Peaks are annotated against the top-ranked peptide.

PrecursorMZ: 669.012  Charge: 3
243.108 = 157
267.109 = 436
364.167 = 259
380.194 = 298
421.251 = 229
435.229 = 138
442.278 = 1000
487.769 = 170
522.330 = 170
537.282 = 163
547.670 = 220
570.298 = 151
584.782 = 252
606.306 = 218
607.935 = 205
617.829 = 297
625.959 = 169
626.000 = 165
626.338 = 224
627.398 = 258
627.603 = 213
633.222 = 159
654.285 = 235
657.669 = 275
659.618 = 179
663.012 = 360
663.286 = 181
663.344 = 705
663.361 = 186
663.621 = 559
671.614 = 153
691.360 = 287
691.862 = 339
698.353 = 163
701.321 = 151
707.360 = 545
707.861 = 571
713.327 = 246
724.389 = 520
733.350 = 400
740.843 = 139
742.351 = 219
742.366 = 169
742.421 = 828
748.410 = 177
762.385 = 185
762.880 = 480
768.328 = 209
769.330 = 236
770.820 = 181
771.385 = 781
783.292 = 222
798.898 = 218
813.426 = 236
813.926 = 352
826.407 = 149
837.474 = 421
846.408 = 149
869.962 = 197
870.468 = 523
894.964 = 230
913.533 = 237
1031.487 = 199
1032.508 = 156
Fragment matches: -
Possible sequences: unknown
Precursor neutral mass: 2004.014 Da

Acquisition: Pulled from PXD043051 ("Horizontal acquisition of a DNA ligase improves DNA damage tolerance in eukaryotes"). Species sampled: Adineta vaga. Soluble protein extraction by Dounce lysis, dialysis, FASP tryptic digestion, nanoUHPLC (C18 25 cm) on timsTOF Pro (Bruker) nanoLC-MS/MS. Sample conditions: material: whole animal soluble protein extract. Enzyme: trypsin. Instrument for these spectra: timsTOF Pro.